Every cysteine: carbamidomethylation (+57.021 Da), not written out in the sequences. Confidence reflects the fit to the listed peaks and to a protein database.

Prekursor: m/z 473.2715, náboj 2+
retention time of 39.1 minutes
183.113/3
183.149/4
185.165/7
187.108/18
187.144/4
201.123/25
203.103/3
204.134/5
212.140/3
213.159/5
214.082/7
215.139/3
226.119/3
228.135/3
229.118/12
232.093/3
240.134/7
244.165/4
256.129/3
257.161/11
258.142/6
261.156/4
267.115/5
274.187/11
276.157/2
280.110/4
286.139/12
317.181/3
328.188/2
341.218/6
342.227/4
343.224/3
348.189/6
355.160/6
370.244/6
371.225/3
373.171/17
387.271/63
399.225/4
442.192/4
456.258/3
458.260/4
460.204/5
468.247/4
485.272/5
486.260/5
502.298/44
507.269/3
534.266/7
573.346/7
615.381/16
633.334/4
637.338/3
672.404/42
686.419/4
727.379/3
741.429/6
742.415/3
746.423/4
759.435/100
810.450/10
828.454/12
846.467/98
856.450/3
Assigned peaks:
274.187	y2
387.271	y3
502.298	y4
615.381	y5
672.404	y6
759.435	y7
846.467	y8
187.108	b2
257.161	y2-NH3
370.244	y3-NH3
485.272	y4-NH3
328.188	y6-NH3++
741.429	y7-H2O
742.415	y7-NH3
828.454	y8-H2O
256.129	b3-H2O
185.165	internal LV-CO
201.123	internal LD-CO
213.159	internal LV
214.082	internal SSG-H2O
229.118	internal LD
232.093	internal SSG
240.134	internal SGL-H2O
258.142	internal SGL
286.139	internal GLD
373.171	internal SGLD
399.225	internal GLDL
First choice: VSSGLDLVR, probability 0.99
Bonds covered: 7 of 8; Protein match: PH domain-containing protein (LMXM_25_2410, E9AXX5); Location: 935-943; Protein's organism: Leishmania mexicana; Neutral mass: 944.528 Da; Order taken from the database: V8-R9

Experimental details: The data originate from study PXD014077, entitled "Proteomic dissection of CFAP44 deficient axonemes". Source organism: Leishmania mexicana MHOM/GT/2001/U1103. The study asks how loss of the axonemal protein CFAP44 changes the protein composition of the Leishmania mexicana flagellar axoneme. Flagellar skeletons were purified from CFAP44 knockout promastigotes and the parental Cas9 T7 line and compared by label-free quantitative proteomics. The sample: strain: MHOM/GT/2001/U1103 Cas9 T7; material: flagellar skeletons (axonemes) of promastigotes; genotype: parental (Cas9 T7); extract: detergent- and salt-insoluble flagellar skeleton fraction. Protease for the digest: trypsin. Precursors were fragmented using HCD; instrument: Q Exactive.